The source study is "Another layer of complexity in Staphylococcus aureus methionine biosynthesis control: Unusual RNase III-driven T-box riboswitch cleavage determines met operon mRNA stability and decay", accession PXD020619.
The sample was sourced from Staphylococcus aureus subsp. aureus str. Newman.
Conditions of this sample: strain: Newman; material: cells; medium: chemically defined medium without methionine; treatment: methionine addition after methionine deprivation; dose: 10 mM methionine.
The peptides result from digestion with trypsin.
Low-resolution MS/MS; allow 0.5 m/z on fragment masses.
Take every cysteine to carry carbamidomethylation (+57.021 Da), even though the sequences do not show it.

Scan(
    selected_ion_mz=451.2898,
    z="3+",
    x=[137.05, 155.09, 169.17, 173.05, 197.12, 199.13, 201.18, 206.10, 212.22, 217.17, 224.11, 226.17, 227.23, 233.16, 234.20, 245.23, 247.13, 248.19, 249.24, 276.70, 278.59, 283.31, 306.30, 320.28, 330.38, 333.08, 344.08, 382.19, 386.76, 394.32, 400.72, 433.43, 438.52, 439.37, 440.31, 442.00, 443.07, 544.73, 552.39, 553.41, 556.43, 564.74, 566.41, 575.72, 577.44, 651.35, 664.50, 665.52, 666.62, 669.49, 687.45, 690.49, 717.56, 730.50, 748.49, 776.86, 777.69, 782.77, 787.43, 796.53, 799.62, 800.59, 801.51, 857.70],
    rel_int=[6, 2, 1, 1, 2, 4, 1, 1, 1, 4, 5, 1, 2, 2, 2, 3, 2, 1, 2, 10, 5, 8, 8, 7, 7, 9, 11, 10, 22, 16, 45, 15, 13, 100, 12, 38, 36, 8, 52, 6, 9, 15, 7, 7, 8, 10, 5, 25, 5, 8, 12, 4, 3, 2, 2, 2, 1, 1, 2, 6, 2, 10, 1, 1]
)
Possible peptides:
1. SK[Label:13C(6)15N(2)]K[Label:13C(6)15N(2)]PVMLIGVGAK[Label:13C(6)15N(2)] [99%]
Modified residues: a heavy SILAC label on K2, a heavy SILAC label on K3 and a heavy SILAC label on K13
Bond coverage: 7 of 12
Taxon: Staphylococcus aureus
Residues the ladder does not order: S1-K2, K3-V5, G11-K13
Ions assigned:
283.31: y3
382.19: y4
439.37: y5
552.39: y6
276.70: y6^2+
665.52: y7
796.53: y8
564.74: y11^2+
224.11: b2
556.43: b5
687.45: b6
344.08: b6^2+
800.59: b7
400.72: b7^2+
669.49: b6-18
553.41: y6 M+1
666.62: y7 M+1
801.51: b7 M+1